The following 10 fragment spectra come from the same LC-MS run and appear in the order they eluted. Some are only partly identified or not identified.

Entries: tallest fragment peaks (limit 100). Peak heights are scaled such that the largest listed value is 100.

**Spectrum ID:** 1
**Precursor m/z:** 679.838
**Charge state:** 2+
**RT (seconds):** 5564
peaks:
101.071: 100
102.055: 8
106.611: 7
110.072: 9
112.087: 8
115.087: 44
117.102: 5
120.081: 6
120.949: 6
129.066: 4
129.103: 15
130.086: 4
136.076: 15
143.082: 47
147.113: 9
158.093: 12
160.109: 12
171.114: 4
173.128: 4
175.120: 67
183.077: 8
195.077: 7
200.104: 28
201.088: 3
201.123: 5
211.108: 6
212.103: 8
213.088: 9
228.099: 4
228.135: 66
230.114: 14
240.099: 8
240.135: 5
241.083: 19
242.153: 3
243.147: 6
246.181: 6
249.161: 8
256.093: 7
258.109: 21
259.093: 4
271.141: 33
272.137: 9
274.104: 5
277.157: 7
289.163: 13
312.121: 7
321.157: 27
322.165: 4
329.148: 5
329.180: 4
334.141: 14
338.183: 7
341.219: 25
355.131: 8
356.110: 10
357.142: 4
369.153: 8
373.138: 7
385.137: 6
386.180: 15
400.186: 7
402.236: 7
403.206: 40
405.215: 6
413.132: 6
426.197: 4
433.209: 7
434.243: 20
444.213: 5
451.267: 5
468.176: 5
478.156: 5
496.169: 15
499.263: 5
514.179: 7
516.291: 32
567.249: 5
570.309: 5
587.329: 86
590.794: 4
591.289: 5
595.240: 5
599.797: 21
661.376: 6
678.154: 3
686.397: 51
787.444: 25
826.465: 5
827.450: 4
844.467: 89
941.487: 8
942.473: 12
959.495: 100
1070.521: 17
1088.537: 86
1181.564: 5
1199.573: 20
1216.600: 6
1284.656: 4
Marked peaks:
  175.12 y1 +R
  289.16 y2 +N
  403.21 y3 +N
  516.29 y4 +I
  587.33 y5 +A
  686.40 y6 +V
  787.44 y7 +T
  844.47 y8 +G
  959.50 y9 +N(+0.98)
  1088.54 y10 +E
  1216.60 y11 +Q
  143.08 b2 +AA
  271.14 b3 +Q
  400.19 b4 +E
  1070.52 b11
  158.09 y1-NH3
  272.14 y2-NH3
  386.18 y3-NH3
  499.26 y4-NH3
  941.49 y9-H2O
  942.47 y9-NH3
  1199.57 y11-NH3
  599.80 y11-H2O++
  115.09 a2
  243.15 a3
  171.11 internal-VA
  173.13 internal-TV-CO
  200.10 internal-AQ
  201.12 internal-TV
  228.14 internal-IN
  230.11 internal-QE-CO
  240.10 internal-QE-H2O
  256.09 internal-N(+0.98)GT-H2O
  258.11 internal-QE
  274.10 internal-N(+0.98)GT
  329.15 internal-AQE
  373.14 internal-QEN(+0.98)
  101.07 imm Q
  102.06 imm E
  112.09 imm R-NH3
Putative IDs: {"AAQEN(+0.98)GTVAINNR": "99%"}
PTMs: deamidation on N5
Share of listed intensity explained: 71%
Observed mass: 1357.661 Da
Residues whose order the peaks leave open: none

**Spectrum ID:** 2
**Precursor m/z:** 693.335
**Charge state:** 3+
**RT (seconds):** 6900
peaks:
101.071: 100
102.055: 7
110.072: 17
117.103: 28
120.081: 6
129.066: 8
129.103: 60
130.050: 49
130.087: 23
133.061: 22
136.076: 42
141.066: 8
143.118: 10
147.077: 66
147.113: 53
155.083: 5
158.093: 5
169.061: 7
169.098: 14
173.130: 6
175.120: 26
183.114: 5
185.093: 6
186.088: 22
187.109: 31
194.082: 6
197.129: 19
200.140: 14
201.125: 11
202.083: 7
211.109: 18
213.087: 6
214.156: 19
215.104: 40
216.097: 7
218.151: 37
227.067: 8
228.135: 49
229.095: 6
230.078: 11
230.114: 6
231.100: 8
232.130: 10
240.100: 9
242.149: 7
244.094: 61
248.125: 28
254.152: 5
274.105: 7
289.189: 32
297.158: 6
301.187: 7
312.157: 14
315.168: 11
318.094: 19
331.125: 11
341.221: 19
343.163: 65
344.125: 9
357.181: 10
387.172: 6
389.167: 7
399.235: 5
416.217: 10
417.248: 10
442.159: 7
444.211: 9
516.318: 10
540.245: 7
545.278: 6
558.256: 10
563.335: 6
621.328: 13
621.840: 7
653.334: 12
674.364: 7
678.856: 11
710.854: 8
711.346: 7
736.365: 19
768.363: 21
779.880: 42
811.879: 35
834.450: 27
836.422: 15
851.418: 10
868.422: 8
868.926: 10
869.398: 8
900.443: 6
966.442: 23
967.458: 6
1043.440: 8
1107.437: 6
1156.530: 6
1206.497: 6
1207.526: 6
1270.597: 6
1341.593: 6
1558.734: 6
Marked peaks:
  147.11 y1 +K
  218.15 y2 +A
  289.19 y3 +A
  417.25 y4 +Q
  516.32 y5 +V
  653.33 y12++
  710.85 y13++ +D
  768.36 y14++ +N(+0.98)
  811.88 y15++ +S
  868.42 y16++ +L
  215.10 b2 +VD
  343.16 b3 +Q
  966.44 b18++
  129.10 y1-H2O
  130.09 y1-NH3
  200.14 y2-H2O
  201.13 y2-NH3
  399.24 y4-H2O
  736.37 y14-CH4SO++
  779.88 y15-CH4SO++
  836.42 y16-CH4SO++
  187.11 a2
  315.17 a3
  318.09 internal-SN(+0.98)D
  357.18 internal-DQL
  444.21 internal-DQLS
  101.07 imm Q
  868.93 y16++ 13C
Putative IDs: {"VDQLSN(+0.98)DVNAM(+15.99)RSDVQAAK": "95%"}
PTMs: deamidation on N6 and oxidation on M11
Share of listed intensity explained: 44%
Observed mass: 2076.983 Da
Residues whose order the peaks leave open: V1-D2, V8-D14

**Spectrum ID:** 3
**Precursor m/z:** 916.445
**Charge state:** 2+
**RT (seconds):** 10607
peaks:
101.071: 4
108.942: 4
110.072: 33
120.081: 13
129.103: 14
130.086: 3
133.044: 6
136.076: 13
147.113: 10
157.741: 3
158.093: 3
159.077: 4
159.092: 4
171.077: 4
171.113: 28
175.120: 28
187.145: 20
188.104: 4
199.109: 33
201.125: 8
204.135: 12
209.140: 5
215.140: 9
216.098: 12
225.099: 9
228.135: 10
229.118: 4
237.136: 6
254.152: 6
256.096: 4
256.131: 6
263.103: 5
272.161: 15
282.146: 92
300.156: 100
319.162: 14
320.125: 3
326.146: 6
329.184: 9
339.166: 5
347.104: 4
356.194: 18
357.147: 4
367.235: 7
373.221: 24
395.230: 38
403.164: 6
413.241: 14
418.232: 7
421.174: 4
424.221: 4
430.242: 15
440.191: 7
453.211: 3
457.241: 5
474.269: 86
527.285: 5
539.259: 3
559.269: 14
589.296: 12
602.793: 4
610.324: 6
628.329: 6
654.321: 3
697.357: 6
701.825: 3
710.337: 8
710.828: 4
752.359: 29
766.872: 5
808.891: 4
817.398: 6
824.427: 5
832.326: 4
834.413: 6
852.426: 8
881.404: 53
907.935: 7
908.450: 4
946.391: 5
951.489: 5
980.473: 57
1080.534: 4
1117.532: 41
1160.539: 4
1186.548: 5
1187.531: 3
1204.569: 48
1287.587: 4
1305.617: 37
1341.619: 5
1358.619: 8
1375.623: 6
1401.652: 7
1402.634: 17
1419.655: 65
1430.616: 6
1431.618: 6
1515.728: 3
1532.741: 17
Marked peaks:
  175.12 y1 +R
  373.22 y3 +PT
  474.27 y4 +T
  589.30 y5 +D
  752.36 y6 +Y
  881.40 y7 +E
  980.47 y8 +V
  1117.53 y9 +H
  559.27 y9++
  1204.57 y10 +S
  1305.62 y11 +T
  1419.66 y12 +N
  710.34 y12++
  1532.74 y13 +I
  766.87 y13++
  817.40 y14++ +T
  199.11 b2 +(+27.99)-GI
  300.16 b3 +T
  413.24 b4 +I
  527.29 b5 +N
  628.33 b6 +T
  852.43 b8 +SH
  951.49 b9 +V
  1080.53 b10 +E
  1358.62 b12 +YD
  158.09 y1-NH3
  356.19 y3-NH3
  457.24 y4-NH3
  1186.55 y10-H2O
  1187.53 y10-NH3
  1401.65 y12-H2O
  1402.63 y12-NH3
  701.83 y12-NH3++
  808.89 y14-NH3++
  282.15 b3-H2O
  395.23 b4-H2O
  610.32 b6-H2O
  697.36 b7-H2O
  834.41 b8-H2O
  171.11 a2
  272.16 a3
  824.43 a8
  907.94 precursor-NH3++
  187.15 internal-IT-CO
  188.10 internal-NT-CO
  201.13 internal-VE-CO
  209.14 internal-HV-CO
  215.14 internal-IT
  216.10 internal-NT
  225.10 internal-SH
  228.14 internal-IN
  229.12 internal-VE
  237.14 internal-HV
  326.15 internal-TSH
  329.18 internal-TIN
  440.19 internal-NTSH
  453.21 internal-SHVE
  110.07 imm H
  136.08 imm Y
Putative IDs: {"(+27.99)-GITINTSHVEYDTPTR": "85%", "other": "15%"}
PTMs: formylation on the N-terminus
Share of listed intensity explained: 83%
Observed mass: 1830.875 Da
Residues whose order the peaks leave open: G1-I2, P14-T15

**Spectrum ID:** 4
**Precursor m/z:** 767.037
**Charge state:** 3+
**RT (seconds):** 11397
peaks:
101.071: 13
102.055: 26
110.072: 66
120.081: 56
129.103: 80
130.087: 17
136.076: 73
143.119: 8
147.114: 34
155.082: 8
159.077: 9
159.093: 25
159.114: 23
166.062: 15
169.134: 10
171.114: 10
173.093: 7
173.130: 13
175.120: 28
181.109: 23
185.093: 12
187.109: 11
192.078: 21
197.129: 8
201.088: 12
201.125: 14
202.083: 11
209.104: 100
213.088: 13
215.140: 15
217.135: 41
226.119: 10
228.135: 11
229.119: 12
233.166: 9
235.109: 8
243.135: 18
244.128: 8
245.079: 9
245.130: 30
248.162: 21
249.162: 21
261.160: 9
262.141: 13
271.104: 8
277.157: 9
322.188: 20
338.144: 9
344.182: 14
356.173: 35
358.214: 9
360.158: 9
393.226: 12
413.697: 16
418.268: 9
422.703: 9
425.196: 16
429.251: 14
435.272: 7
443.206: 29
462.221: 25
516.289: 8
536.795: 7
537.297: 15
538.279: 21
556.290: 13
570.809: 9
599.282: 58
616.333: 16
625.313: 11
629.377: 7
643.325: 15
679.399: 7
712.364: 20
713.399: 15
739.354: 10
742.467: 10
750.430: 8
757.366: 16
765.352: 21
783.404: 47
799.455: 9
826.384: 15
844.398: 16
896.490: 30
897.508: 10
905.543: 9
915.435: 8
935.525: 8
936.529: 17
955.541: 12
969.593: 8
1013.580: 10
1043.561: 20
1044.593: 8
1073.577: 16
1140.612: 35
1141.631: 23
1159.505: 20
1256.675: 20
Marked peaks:
  147.11 y1 +K
  262.14 y2 +S(+27.99)
  462.22 y4 +AE
  599.28 y5 +H
  712.36 y6 +I
  783.40 y7 +A
  896.49 y8 +I
  1043.56 y9 +F
  1140.61 y10 +P
  570.81 y10++
  209.10 b2 +AH
  356.17 b3 +F
  443.21 b4 +S
  556.29 b5 +I
  643.33 b6 +S
  757.37 b7 +N
  844.40 b8 +S
  422.70 b8++
  915.44 b9 +A
  1159.51 b11 +ED
  129.10 y1-H2O
  130.09 y1-NH3
  244.13 y2-H2O
  425.20 b4-H2O
  538.28 b5-H2O
  625.31 b6-H2O
  739.35 b7-H2O
  826.38 b8-H2O
  413.70 b8-H2O++
  181.11 a2
  159.08 internal-SA
  173.09 internal-AE-CO
  173.13 internal-SI-CO
  185.09 internal-DP-CO
  201.09 internal-AE
  201.13 internal-SI
  202.08 internal-SN
  213.09 internal-DP
  217.14 internal-PF-CO
  233.17 internal-FI-CO
  235.11 internal-FS
  245.08 internal-ED
  245.13 internal-PF
  261.16 internal-FI
  322.19 internal-AIH
  358.21 internal-PFI
  360.16 internal-DPF
  393.23 internal-AIHA
  429.25 internal-PFIA
  435.27 internal-IAIH
  679.40 internal-PFIAIH
  102.06 imm E
  110.07 imm H
  120.08 imm F
Putative IDs: {"AHFSISNSAEDPFIAIHAES(+27.99)K": "90%"}
PTMs: formylation on S20
Share of listed intensity explained: 64%
Observed mass: 2298.089 Da
Residues whose order the peaks leave open: A1-H2, E10-D11, A18-E19

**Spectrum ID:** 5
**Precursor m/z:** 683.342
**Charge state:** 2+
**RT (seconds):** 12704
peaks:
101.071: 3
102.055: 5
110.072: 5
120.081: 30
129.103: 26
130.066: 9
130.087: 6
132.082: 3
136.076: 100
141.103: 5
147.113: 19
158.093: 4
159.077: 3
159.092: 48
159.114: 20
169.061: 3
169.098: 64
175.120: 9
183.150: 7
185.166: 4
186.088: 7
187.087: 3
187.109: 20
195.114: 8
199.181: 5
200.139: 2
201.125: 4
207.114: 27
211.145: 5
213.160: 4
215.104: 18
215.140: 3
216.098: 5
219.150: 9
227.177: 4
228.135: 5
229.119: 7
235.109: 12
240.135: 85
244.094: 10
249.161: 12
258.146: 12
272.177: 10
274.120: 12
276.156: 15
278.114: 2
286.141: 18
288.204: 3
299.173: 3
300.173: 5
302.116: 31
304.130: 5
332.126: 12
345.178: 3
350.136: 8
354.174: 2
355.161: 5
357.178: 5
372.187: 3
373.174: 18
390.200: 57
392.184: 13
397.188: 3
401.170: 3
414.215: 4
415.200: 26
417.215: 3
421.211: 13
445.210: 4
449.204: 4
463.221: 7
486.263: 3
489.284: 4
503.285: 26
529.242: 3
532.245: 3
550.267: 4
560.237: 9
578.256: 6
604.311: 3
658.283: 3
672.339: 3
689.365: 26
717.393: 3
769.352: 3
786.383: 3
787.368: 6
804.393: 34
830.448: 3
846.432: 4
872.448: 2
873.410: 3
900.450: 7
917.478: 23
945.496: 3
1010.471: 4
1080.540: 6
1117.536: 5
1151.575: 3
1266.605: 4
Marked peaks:
  147.11 y1 +K
  276.16 y2 +E
  390.20 y3 +N
  503.29 y4 +I
  689.37 y5 +W
  804.39 y6 +D
  917.48 y7 +I
  1080.54 y8 +Y
  1151.58 y9 +A
  1266.61 y10 +S(+27.99)
  215.10 b2 +VS(+27.99)
  286.14 b3 +A
  449.20 b4 +Y
  129.10 y1-H2O
  130.09 y1-NH3
  372.19 y3-H2O
  373.17 y3-NH3
  486.26 y4-NH3
  672.34 y5-NH3
  786.38 y6-H2O
  787.37 y6-NH3
  900.45 y7-NH3
  187.11 a2
  258.15 a3
  421.21 a4
  200.14 internal-IN-CO
  201.13 internal-ID-CO
  207.11 internal-AY-CO
  216.10 internal-NE-CO
  228.14 internal-IN
  229.12 internal-ID
  235.11 internal-AY
  244.09 internal-NE
  272.18 internal-WI-CO
  274.12 internal-DW-CO
  300.17 internal-WI
  302.12 internal-DW
  332.13 internal-S(+27.99)AY-H2O
  350.14 internal-S(+27.99)AY
  357.18 internal-INE
  392.18 internal-YID
  414.22 internal-WIN
  415.20 internal-IDW
  463.22 internal-S(+27.99)AYI
  529.24 internal-DWIN
  102.06 imm E
  136.08 imm Y
  159.09 imm W
Putative IDs: {"VS(+27.99)AYIDWINEK": "60%", "(+27.99)-VSAYIDWINEK": "30%"}
Observed mass: 1364.669 Da

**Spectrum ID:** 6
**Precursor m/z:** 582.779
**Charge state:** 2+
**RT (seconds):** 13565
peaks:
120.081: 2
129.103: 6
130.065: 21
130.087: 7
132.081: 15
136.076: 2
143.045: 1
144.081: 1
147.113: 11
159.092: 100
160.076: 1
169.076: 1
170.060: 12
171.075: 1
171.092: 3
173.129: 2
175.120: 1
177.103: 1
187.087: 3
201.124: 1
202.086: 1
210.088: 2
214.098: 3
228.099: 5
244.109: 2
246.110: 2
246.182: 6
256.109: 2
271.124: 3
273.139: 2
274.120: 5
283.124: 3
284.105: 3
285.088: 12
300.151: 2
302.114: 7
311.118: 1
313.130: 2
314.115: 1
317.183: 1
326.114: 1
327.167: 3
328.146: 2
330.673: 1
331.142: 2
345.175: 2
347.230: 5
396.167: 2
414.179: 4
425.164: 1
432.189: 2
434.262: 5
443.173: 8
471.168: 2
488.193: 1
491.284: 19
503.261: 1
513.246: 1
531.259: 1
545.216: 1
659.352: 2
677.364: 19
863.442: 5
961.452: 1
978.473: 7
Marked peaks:
  147.11 y1 +K
  246.18 y2 +V
  347.23 y3 +T
  434.26 y4 +S
  491.28 y5 +G
  677.36 y6 +W
  863.44 y7 +W
  978.47 y8 +N(+0.98)
  302.11 b2 +WN(+0.98)
  488.19 b3 +W
  129.10 y1-H2O
  130.09 y1-NH3
  659.35 y6-H2O
  330.67 y6-NH3++
  961.45 y8-NH3
  284.11 b2-H2O
  285.09 b2-NH3
  471.17 b3-NH3
  274.12 a2
  173.13 internal-TV-CO
  201.12 internal-TV
  228.10 internal-GST-H2O
  244.11 internal-WG
  246.11 internal-GST
  313.13 internal-WGS-H2O
  331.14 internal-WGS
  345.18 internal-GSTV
  432.19 internal-WGST
  545.22 internal-N(+0.98)WWG
  159.09 imm W
Putative IDs: {"WN(+0.98)WWGSTVK": "99%"}
PTMs: deamidation on N2
Share of listed intensity explained: 68%
Observed mass: 1163.543 Da
Residues whose order the peaks leave open: none

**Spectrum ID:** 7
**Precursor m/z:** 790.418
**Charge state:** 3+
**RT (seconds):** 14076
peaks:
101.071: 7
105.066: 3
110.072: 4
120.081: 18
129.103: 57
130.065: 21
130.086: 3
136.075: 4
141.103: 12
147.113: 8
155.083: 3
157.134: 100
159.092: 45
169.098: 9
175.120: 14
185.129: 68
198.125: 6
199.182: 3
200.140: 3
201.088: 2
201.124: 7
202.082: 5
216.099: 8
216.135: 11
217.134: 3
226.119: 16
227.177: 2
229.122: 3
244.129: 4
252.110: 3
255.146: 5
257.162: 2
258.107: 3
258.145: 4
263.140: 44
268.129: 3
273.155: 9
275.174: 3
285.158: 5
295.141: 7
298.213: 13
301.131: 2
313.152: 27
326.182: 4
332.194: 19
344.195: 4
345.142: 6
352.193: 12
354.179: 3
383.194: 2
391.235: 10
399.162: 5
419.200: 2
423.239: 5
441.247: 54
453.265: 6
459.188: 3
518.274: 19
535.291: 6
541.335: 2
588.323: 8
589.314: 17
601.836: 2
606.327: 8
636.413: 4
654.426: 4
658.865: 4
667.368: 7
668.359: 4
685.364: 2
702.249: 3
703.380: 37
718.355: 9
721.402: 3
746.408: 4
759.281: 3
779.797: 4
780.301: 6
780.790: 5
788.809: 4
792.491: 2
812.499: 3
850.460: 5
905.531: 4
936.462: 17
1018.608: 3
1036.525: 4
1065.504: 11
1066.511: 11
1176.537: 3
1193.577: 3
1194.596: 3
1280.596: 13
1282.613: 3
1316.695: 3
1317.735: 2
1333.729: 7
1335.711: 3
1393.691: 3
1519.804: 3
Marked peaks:
  263.14 y2 +PF
  391.24 y3 +K
  535.29 y5 +GS
  606.33 y6 +A
  703.38 y7 +P
  352.19 y7++
  1036.53 y9 +WF
  185.13 b2 +AI
  298.21 b3 +L
  541.34 b5 +DK
  654.43 b6 +L
  905.53 b8 +HN
  453.27 b8++
  1018.61 b9 +L
  1333.73 b12 +NSN
  667.37 b12++
  1519.80 b13 +W
  588.32 y6-H2O
  685.36 y7-H2O
  636.41 b6-H2O
  601.84 b11-NH3++
  1316.70 b12-NH3
  157.13 a2
  141.10 internal-PA-CO
  169.10 internal-PA
  198.13 internal-SK-H2O
  199.18 internal-IL-CO
  202.08 internal-NS
  216.10 internal-AGS
  216.14 internal-SK
  226.12 internal-PAG
  227.18 internal-IL
  244.13 internal-DK
  252.11 internal-HN
  255.15 internal-GSK-H2O
  273.16 internal-GSK
  301.13 internal-NW
  313.15 internal-PAGS
  344.20 internal-AGSK
  441.25 internal-PAGSK
  110.07 imm H
  120.08 imm F
  159.09 imm W
Putative IDs: {"AILDKLHNLNSNWFPAGSKPF": "99%"}
PTMs: none
Share of listed intensity explained: 61%
Observed mass: 2368.232 Da
Residues whose order the peaks leave open: A1-I2, D4-K5, H7-N8, N10-N12, G17-S18, P20-F21

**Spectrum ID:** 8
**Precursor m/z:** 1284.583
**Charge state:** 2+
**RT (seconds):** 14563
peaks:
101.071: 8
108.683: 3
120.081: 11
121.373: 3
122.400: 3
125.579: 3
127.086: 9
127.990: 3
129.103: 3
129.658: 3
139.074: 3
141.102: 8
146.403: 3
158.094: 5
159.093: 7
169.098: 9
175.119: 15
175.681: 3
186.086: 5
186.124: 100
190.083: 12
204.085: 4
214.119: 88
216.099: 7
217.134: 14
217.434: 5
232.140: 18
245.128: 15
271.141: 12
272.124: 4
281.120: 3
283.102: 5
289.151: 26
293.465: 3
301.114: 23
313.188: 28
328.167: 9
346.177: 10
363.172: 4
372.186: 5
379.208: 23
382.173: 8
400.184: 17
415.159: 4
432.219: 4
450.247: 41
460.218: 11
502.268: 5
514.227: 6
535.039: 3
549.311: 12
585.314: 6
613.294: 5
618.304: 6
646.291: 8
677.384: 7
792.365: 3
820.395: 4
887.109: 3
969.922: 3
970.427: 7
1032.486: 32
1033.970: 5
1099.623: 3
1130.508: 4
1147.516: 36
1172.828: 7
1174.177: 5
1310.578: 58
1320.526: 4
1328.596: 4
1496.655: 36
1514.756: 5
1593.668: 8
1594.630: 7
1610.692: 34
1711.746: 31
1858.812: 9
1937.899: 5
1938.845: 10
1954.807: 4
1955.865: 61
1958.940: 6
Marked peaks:
  175.12 y1 +R
  232.14 y2 +G
  379.21 y3 +F
  450.25 y4 +A
  549.31 y5 +V
  1032.49 y10
  1147.52 y11 +D
  1310.58 y12 +Y
  1496.66 y13 +W
  1610.69 y14 +N
  1711.75 y15 +T
  1858.81 y16 +F
  1955.87 y17 +P
  214.12 b2 +NV
  313.19 b3 +V
  613.29 b6 +DGQ
  158.09 y1-NH3
  1593.67 y14-NH3
  1938.85 y17-NH3
  969.92 y17-NH3++
  186.12 a2
  186.09 internal-GQ
  216.10 internal-TN
  217.13 internal-PF-CO
  245.13 internal-PF
  272.12 internal-VDG
  301.11 internal-DGQ
  328.17 internal-PFT-H2O
  346.18 internal-PFT
  400.18 internal-VDGQ
  460.22 internal-PFTN
  101.07 imm Q
  120.08 imm F
  159.09 imm W
  970.43 y17-NH3++ 13C
Putative IDs: {"NVVDGQPFTNWYDN(-17.03)GSNQVAFGR": "35%", "NVVDGQPFTNWYDNGSN(-17.03)QVAFGR": "35%", "other": "30%"}
Observed mass: 2567.151 Da

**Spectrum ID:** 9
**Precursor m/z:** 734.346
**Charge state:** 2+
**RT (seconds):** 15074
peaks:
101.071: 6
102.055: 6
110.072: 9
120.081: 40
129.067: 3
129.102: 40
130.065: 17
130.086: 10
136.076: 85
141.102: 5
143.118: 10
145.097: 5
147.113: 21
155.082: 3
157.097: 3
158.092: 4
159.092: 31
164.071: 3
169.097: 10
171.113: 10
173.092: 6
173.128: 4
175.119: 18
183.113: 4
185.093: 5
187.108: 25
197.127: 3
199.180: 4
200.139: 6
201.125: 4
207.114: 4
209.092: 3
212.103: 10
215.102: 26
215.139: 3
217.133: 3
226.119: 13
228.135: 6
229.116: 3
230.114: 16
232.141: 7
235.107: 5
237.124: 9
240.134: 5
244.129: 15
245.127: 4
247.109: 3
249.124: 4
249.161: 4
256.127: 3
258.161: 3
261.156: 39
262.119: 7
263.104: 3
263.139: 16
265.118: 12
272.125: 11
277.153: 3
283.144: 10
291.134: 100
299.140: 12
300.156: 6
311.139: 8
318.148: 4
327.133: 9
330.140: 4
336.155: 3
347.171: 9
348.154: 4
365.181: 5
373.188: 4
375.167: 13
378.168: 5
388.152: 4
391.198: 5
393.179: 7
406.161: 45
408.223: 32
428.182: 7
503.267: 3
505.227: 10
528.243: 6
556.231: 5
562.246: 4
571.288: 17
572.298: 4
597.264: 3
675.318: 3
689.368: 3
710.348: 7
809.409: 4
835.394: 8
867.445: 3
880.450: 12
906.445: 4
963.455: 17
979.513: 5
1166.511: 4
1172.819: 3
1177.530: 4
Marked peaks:
  147.11 y1 +K
  261.16 y2 +N
  408.22 y3 +F
  571.29 y4 +Y
  835.39 y6 +TY
  906.45 y7 +A
  963.46 y8 +G
  291.13 b2 +(+27.99)-YV
  406.16 b3 +D
  505.23 b4 +V
  562.25 b5 +G
  129.10 y1-H2O
  130.09 y1-NH3
  244.13 y2-NH3
  391.20 y3-NH3
  388.15 b3-H2O
  164.07 a1
  263.14 a2
  378.17 a3
  101.07 internal-GA-CO
  129.07 internal-GA
  145.10 internal-AT-CO
  155.08 internal-AT-H2O
  157.10 internal-VG
  173.09 internal-AT
  187.11 internal-VD-CO
  212.10 internal-GAT-H2O
  215.10 internal-VD
  228.14 internal-VGA
  230.11 internal-GAT
  237.12 internal-TY-CO
  247.11 internal-TY-H2O
  262.12 internal-FN
  265.12 internal-TY
  272.13 internal-DVG
  283.14 internal-YF-CO
  299.14 internal-YY-CO
  311.14 internal-YF
  327.13 internal-YY
  336.16 internal-ATY
  393.18 internal-GATY
  428.18 internal-TYY
  120.08 imm F
  136.08 imm Y
Putative IDs: {"(+27.99)-YVDVGATYYFNK": "85%", "other": "15%"}
PTMs: formylation on the N-terminus
Share of listed intensity explained: 68%
Observed mass: 1466.677 Da
Residues whose order the peaks leave open: Y1-V2, T7-Y8

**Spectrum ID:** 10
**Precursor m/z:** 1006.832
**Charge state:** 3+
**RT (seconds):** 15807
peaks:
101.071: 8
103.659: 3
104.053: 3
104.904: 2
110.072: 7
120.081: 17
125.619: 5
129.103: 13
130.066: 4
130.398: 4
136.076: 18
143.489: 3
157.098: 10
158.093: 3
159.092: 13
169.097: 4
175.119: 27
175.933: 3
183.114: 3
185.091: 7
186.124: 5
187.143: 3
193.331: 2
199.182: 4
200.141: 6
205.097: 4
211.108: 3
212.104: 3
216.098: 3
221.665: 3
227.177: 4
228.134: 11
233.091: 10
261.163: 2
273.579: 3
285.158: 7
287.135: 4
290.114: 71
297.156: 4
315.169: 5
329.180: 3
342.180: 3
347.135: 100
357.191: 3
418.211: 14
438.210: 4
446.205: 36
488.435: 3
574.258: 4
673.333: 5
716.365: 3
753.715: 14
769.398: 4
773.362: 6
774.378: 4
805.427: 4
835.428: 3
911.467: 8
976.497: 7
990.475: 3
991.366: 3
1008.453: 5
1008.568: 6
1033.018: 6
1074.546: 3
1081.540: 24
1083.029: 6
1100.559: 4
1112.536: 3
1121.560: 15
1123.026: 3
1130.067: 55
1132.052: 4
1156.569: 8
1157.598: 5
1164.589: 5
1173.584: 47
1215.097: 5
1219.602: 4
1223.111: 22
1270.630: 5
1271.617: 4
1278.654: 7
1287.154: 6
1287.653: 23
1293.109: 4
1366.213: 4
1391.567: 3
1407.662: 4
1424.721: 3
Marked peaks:
  175.12 y1 +R
  773.36 y5
  1173.58 y8 +PFR
  1287.65 y9 +N
  1424.72 y10 +H
  769.40 y11++ +I
  911.47 y14++ +NVA
  1033.02 y16++ +NE
  1081.54 y17++ +P
  1130.07 y18++ +P
  1223.11 y20++ +VS
  1287.15 y21++ +Q
  233.09 b2 +(+27.99)-GF
  290.11 b3 +G
  347.14 b4 +G
  446.21 b5 +V
  574.26 b6 +Q
  673.33 b7 +V
  158.09 y1-NH3
  287.14 y2-NH3
  1156.57 y8-NH3
  1270.63 y9-NH3
  1407.66 y10-NH3
  1121.56 y18-NH3++
  1164.59 y19-H2O++
  1278.65 y21-NH3++
  205.10 a2
  418.21 a5
  129.10 internal-GV-CO
  157.10 internal-GV
  185.09 internal-SP
  200.14 internal-VQ-CO
  212.10 internal-PN
  228.13 internal-VQ
  285.16 internal-GVQ
  297.16 internal-QVS-H2O
  315.17 internal-QVS
  342.18 internal-GGVQ
  101.07 imm Q
  110.07 imm H
  120.08 imm F
  159.09 imm W
Putative IDs: {"(+27.99)-GFGGVQVSPPNENVAIHNPFRPWWER": "90%"}
PTMs: formylation on the N-terminus
Share of listed intensity explained: 76%
Observed mass: 3017.474 Da
Residues whose order the peaks leave open: G1-F2, N11-E12, N13-A15, P19-R21, P22-E25

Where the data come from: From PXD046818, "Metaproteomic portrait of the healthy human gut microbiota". Re-analysis of ten public label-free fecal metaproteomics datasets from healthy adults across several countries, aiming to define core and variable gut microbial functions and taxon contributions to metabolic pathways. Results are rank-based or averaged across datasets because preparation and analytical methods differ. Fecal samples from existing datasets; LC-MS/MS data-dependent label-free acquisition on Orbitrap instruments, no subcellular or offline peptide fractionation; preparation per original studies. Sample details: organism: human gut metagenome; material: feces; clinical group: healthy. Peptides were produced with trypsin as the protease. Which instrument and fragmentation? orbitrap and HCD.